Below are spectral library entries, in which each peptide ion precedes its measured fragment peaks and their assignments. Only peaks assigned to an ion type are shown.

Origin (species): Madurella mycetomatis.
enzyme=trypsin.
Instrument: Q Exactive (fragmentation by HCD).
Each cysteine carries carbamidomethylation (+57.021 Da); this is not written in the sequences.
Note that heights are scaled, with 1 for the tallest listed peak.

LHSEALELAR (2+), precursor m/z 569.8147
157.133=0.050 [int. AL-CO]
158.092=0.045 [y(1)-NH3]
175.119=0.235 [y(1)]
185.128=0.035 [int. AL]
217.082=0.065 [int. SE]
223.155=0.211 [a(2)]
225.098=0.119 [int. HS]
243.133=0.061 [int. LE]
246.155=0.044 [y(2)]
251.150=0.586 [b(2)]
288.119=0.104 [int. SEA]
314.172=0.050 [int. EAL]
320.172=0.057 [b(3)-H2O]
338.182=0.055 [b(3)]
342.214=0.034 [y(3)-NH3]
359.240=0.099 [y(3)]
401.202=0.081 [int. SEAL]
488.283=0.036 [y(4)]
504.268=0.151 [y(9)-H2O++]
513.272=0.105 [y(9)++]
538.264=0.033 [b(5)]
601.367=0.042 [y(5)]
672.401=0.226 [y(6)]
801.445=0.250 [y(7)]
870.464=0.061 [y(8)-H2O]
888.478=1.000 [y(8)]
1025.542=0.063 [y(9)]
Match confidence: 0.99

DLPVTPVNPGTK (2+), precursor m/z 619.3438
147.113=0.146 [y(1)]
201.123=0.625 [a(2)]
229.118=0.103 [b(2)]
248.160=0.079 [y(2)]
269.124=0.119 [int. NPG]
298.177=0.445 [a(3)]
305.182=0.102 [y(3)]
311.171=0.425 [int. PVN]
356.703=0.132 [y(7)++]
384.228=0.089 [y(4)-H2O]
402.235=1.000 [y(4)]
412.219=0.131 [int. TPVN]
516.278=0.268 [y(5)]
615.340=0.107 [y(6)]
712.397=0.972 [y(7)]
813.451=0.646 [y(8)]
912.528=0.106 [y(9)]
Match confidence: 0.99